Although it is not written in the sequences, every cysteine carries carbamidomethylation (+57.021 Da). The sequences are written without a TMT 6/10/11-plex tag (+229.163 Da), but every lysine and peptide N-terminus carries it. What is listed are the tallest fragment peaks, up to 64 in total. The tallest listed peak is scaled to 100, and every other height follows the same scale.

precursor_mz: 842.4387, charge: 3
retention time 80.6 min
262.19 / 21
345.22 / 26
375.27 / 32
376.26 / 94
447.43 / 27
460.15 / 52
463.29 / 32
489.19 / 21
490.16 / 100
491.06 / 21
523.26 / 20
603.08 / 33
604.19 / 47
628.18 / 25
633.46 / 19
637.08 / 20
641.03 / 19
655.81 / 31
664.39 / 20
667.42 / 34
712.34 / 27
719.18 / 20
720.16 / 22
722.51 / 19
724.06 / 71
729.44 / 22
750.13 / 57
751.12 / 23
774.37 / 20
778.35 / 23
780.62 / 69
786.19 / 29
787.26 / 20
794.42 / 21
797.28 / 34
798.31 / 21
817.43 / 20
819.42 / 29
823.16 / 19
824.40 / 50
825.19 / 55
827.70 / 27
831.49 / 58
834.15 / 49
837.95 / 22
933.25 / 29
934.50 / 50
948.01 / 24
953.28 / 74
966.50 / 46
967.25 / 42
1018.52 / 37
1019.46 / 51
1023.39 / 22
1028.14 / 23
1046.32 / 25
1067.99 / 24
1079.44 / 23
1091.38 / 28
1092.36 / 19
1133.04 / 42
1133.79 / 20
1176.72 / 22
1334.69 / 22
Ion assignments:
490.16: y4
724.06: b12(2+)
780.62: b13(2+)
750.13: y6
460.15: b2
966.50: y8
1133.04: b19(2+)
1018.52: b17(2+)
797.28: y14(2+)
667.42: b11(2+)
603.08: y5
375.27: y3
819.42: y7-H2O
933.25: b7
786.19: b6
1046.32: b8
628.18: b4
751.12: y6 iso1
1079.44: y9
729.44: b5
491.06: y4 iso1
262.19: y2
Top hit: TEPATGFIDGDLIESFLDISR
Assignment confidence: 0.99
PTMs: only the fixed ones
Elemental formula: C110[13C]4H178N25[15N]O38
Error: +1.7 ppm
Bonds covered: 14 of 20
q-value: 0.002
Source protein: DNA damage-binding protein 1 (DDB1, Q16531)
Residues: 1082-1102
Organism: Homo sapiens
Measured neutral mass: 2524.294 Da
Residues whose order the peaks leave open: T1-E2, P3-A4, D9-D11, E14-S15, S20-R21

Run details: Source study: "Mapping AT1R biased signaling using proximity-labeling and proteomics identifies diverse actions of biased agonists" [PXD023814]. Source species: Homo sapiens. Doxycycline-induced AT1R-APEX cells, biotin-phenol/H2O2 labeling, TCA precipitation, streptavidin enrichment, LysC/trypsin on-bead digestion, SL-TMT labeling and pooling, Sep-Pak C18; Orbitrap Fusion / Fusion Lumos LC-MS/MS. Recorded for this sample: material: cells (streptavidin-enriched proximity-labeled proteins); genotype: doxycycline-inducible AT1R-APEX overexpression; extract: biotin-streptavidin enrichment; method: TMT multiplexed labeling, Orbitrap. Enzyme used for proteolysis: trypsin. Fragmentation: CID. Fragment masses are of low resolution, good to about 0.5 m/z.